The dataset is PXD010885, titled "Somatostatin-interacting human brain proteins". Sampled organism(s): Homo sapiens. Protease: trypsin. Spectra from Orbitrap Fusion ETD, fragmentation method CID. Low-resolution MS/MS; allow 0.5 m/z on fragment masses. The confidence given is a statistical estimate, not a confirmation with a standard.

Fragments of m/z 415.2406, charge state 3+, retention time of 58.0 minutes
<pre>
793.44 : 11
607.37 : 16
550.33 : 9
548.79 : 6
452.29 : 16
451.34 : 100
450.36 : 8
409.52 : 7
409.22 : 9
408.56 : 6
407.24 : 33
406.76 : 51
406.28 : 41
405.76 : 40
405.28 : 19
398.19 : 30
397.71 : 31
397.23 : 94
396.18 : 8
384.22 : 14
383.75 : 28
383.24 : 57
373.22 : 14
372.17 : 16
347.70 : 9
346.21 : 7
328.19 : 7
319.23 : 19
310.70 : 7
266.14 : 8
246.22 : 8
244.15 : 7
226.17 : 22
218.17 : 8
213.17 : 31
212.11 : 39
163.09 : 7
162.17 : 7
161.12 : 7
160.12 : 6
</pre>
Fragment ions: 451.34 is y(1); 397.23 is y(4)²⁺ or b(7)²⁺; 226.17 is b(4)²⁺ or y(1)²⁺; 319.23 is y(2)²⁺; 607.37 is b(6); 452.29 is y(1) isotope; 793.44 is b(7) or y(4); 347.70 is y(3)²⁺; 550.33 is b(5); 409.52 is prec-H2O³⁺
Peptide call: LAHEVGWK[iTRAQ8plex] [98%]
Formula: C51[13C]7H90N15[15N]O14; Monoisotopic mass: 1242.7028 Da; Precursor mass error: -2.2 ppm; Cleavages seen: 3 of 7; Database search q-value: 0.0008; Taxon: Homo sapiens; Observed mass: 1242.700 Da